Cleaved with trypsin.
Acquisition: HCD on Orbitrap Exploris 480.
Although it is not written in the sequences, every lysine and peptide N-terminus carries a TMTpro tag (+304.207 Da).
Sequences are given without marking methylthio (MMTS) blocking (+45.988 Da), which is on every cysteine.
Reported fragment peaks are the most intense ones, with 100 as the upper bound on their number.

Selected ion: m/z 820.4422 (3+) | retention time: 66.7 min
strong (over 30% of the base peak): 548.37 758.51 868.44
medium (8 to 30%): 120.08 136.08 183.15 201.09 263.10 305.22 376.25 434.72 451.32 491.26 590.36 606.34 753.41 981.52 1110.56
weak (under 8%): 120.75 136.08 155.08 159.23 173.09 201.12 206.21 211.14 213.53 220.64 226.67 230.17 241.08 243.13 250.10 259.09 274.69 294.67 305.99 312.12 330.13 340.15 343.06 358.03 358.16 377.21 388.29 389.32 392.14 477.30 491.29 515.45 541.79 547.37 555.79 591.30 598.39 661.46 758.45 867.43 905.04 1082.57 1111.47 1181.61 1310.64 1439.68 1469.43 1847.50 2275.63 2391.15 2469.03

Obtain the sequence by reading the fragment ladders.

The precursor has m/z 820.4422 and charge 3+, which gives a neutral mass of 2458.305 Da.

y series, C-terminal end first, starting from the mass of water plus a proton (19.018):
y1 451.32: +432.30 = K(+304.21)
y2 548.37: +97.05 = P
y3 661.46: +113.09 = L/I
y4 758.51: +97.05 = P
Gap from the last y ion to MH+: 1700.80 = residues left unassigned

b ladder, starting at 1.007 for a proton, read from the N-terminus:
b1 376.25: +375.24 = A with the terminal +304.21
b2 477.30: +101.05 = T
b3 606.34: +129.04 = E
b4 753.41: +147.07 = F
b5 868.44: +115.03 = D
b6 981.52: +113.08 = L/I
b7 1110.56: +129.04 = E
b8 1181.61: +71.05 = A
b9 1310.64: +129.03 = E
b10 1439.68: +129.04 = E

Joining the ladders at b 1439.68 and y 758.51: 262.13 = a mass that would fit V + Y

Sequence with mass gaps: ATEFDLEAEE[gap 262.13]PLPK. L stands for leucine or isoleucine, which have the same mass.

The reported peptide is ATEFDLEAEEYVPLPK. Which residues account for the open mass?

Gap 262.13 -> YV (262.132)
The whole peptide comes to 2458.313 Da, against 2458.305 measured.

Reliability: firm, 99%
Fragment annotation:
451.32 y1
548.37 y2
274.69 y2++
661.46 y3
758.51 y4
376.25 b1
477.30 b2
606.34 b3
753.41 b4
868.44 b5
981.52 b6
1110.56 b7
1181.61 b8
1310.64 b9
1439.68 b10
1082.57 a7
173.09 int(EA-CO)
183.15 int(PL-CO)
201.09 int(EA)
211.14 int(PL)
241.08 int(EE-H2O)
243.13 int(LE)
259.09 int(EE)
263.10 int(FD)
312.12 int(EAE-H2O)
330.13 int(EAE)
340.15 int(DLE-H2O)
358.16 int(DLE)
392.14 int(EFD)
120.08 Imm-F
136.08 Imm-Y
305.22 whole tag